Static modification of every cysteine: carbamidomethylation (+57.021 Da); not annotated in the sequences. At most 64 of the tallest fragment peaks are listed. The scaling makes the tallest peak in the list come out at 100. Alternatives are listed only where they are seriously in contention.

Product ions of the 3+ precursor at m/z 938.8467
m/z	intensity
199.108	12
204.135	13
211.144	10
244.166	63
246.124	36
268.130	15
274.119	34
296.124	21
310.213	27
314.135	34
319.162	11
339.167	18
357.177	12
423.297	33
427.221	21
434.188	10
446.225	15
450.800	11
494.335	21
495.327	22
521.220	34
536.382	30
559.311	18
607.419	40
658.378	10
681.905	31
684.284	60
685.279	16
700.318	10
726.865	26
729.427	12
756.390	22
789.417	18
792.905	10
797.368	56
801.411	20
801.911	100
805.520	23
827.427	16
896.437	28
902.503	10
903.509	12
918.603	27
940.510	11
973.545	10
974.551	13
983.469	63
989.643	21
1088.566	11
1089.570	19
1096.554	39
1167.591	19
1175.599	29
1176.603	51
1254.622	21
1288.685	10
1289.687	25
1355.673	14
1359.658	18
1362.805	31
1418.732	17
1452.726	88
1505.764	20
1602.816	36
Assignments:
204.135 y2+ +GK
319.162 y3+ +D
434.188 y4+ +D
521.220 y5+ +S
684.284 y6+ +Y
797.368 y7+ +I
896.437 y8+ +V
983.469 y9+ +S
1096.554 y10+ +L
1167.591 y11+ +A
1254.622 y12+ +S
1355.673 y13+ +T
1452.726 y14+ +P
726.865 y14++
211.144 b2+ +LP
310.213 b3+ +V
423.297 b4+ +L
536.382 b5+ +I
607.419 b6+ +A
805.520 b8+ +PT
918.603 b9+ +I
989.643 b10+ +A
1362.805 b14+
1505.764 y15-H2O+
199.108 internal PT
357.177 internal APTS
494.335 internal PVLIA
685.279 y6+ iso1
Interpretation: LPVLIAPTIASTNAPTSALSVIYSDDGK
Confidence in the match: almost certain, 99%
Modified residues: none
Molecular formula: C126H208N30O42
Mass error: +4.3 ppm
Matched intensity: 49%
Backbone bonds with an ion: 21 of 27
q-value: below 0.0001
Source protein: Glycerol dehydrogenase (GPY51_23010, A0A6L9JRX2)
Organism: Photorhabdus laumondii
Observed mass: 2813.518 Da
Stretches of unproven order: L1-P2, P7-T8, S11-A14, G27-K28
Further peaks fit a co-eluting peptide: SWPSELSDAIMVISDPK, charge 2, m/z 937.97; its peaks: y2+ 244.166, b2+ 274.119, y4+ 446.225, y5+ 559.311, y6+ 658.378, y7+ 789.417, y8+ 902.503, y9+ 973.545, y10+ 1088.566, y11+ 1175.599, y12+ 1288.685

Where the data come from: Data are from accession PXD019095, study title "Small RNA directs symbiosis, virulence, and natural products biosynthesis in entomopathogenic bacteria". Taxon: Photorhabdus laumondii. Proteolysis was carried out with trypsin. Tandem mass spectra were obtained on Q Exactive.